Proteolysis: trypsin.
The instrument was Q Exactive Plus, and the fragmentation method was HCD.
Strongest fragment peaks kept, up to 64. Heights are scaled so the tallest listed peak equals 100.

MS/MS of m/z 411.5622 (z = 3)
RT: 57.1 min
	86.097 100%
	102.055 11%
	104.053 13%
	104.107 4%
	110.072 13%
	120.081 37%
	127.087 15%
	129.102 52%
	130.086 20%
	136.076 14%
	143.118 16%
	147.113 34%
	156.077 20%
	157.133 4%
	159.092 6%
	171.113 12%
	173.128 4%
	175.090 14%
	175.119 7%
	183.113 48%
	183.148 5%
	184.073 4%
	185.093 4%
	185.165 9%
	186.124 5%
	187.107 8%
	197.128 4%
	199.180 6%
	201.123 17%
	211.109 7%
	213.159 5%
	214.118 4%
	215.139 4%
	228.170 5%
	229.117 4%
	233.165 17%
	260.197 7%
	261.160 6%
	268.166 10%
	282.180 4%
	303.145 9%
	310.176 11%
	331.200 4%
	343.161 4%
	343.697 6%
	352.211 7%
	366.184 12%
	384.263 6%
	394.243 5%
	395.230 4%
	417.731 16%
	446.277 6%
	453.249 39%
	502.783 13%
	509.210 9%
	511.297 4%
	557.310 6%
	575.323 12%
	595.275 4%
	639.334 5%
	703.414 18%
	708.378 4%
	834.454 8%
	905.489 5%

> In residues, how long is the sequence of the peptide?
Its length is 10 residues.

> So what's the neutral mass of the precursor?
It is 1231.665 Da, since (m/z − 1.00728) × 3 gives that value.

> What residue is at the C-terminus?
Lysine, K.

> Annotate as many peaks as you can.
147.11: y1 +K
260.20: y2 +I
446.28: y3 +W
575.32: y4 +E
703.41: y5 +K
352.21: y5++
834.45: y6 +M
417.73: y6++
905.49: y7 +A
453.25: y7++
502.78: y8++ +V
229.12: b2 +EV
129.10: y1-H2O
130.09: y1-NH3
557.31: y4-H2O
343.70: y5-NH3++
211.11: b2-H2O
310.18: b3-H2O
102.06: a1
201.12: a2
143.12: int(VA-CO)
171.11: int(VA)
86.10: immonium L/I
104.05: immonium M
159.09: immonium W

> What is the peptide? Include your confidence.
EVVAMKEWIK
P(correct): 99%
Competing matches: none

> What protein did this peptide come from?
Protein disulfide isomerase PDI3 (GL50803_0014670, E2RTT4, Giardia intestinalis), residues 104 to 113.

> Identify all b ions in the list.
b2.

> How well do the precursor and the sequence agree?
Referenced to the computed m/z of 411.5618, the error is +1.0 ppm.